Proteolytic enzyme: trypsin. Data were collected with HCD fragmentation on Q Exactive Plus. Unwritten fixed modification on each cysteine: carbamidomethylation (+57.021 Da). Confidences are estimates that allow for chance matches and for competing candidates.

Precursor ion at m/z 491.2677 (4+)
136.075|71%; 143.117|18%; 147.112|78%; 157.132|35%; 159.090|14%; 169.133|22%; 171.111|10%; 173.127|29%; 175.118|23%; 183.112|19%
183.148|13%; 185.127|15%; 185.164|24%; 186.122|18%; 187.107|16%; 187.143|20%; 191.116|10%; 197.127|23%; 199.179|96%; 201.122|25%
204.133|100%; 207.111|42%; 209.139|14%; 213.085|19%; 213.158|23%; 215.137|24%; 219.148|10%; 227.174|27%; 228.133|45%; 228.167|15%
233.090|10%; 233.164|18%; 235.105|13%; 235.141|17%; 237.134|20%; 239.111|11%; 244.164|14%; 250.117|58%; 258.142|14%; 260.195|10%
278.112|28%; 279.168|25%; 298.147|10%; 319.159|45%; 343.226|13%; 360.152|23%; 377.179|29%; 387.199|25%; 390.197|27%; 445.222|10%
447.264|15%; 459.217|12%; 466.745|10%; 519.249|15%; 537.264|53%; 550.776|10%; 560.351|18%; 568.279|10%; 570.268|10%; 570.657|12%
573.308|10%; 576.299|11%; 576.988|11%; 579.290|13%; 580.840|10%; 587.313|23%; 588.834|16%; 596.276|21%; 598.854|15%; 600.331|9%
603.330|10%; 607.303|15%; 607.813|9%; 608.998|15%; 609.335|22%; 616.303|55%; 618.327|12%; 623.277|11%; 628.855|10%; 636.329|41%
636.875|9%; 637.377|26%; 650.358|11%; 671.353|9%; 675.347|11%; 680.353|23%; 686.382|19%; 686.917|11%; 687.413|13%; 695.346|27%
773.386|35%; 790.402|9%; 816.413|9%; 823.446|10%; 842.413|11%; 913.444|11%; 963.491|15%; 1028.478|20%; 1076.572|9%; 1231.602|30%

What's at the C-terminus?
K, that is, lysine.

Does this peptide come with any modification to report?
No.

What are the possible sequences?
ILNYVKPDFVHVFADGK
Confidence: 99%

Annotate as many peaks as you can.
y2 = 204.133, a2 = 199.179, y1 = 147.112, immonium Y = 136.075, y11++ = 616.303, y5 = 537.264, y3 = 319.159, y6 = 636.329, y7 = 773.386, y11 = 1231.602, internal NYV = 377.179, b2 = 227.174, y4 = 390.197, internal PDFVHV = 695.346, y7++ = 387.199, internal PDF = 360.152, y12++ = 680.353, internal PDFVH = 596.276, y2-H2O = 186.122, y2-NH3 = 187.107, y11-H2O++ = 607.303, y5-H2O = 519.249, y15+++ = 579.290, internal PDFV = 459.217, y6-H2O = 618.327, y12-H2O++ = 671.353